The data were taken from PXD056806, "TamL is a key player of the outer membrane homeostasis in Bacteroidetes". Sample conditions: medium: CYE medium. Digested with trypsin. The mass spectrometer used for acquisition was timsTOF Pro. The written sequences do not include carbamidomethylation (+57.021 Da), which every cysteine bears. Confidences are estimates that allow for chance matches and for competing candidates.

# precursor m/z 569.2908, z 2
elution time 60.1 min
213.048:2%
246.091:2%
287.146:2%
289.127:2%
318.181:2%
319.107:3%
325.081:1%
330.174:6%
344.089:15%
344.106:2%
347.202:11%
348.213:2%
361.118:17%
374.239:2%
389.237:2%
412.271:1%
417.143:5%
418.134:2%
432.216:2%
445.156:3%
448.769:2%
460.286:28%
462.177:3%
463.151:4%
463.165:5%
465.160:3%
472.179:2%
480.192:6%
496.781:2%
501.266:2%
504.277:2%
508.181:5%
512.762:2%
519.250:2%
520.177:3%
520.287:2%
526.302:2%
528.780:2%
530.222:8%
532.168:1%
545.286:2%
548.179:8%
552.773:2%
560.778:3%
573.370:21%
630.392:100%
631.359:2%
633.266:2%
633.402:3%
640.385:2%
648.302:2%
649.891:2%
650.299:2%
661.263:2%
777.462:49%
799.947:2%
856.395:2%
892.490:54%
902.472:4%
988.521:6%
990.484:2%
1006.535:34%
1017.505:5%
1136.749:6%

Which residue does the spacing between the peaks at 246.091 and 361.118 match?
Spacing 115.027 -> aspartate (D), residue mass 115.027.

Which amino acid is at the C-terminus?
Arginine (R).

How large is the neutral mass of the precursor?
1136.567 Da [(m/z − 1.00728) × 2].

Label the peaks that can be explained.
630.392 y6
892.490 y8
777.462 y7
1006.535 y9
460.286 y4
573.370 y5
361.118 b3
344.089 b3-NH3
347.202 y3
548.179 b5-NH3
330.174 y3-NH3
480.192 a4
988.521 y9-H2O
508.181 b4
560.778 precursor-NH3++
246.091 b2
661.263 b6-NH3
318.181 int FGL
389.237 y7++

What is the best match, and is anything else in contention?
MNDFGLITAR
Reliability: firm
Competing matches: none found

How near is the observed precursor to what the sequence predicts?
Taking 569.2897 as the calculated m/z, the error equals +1.9 ppm.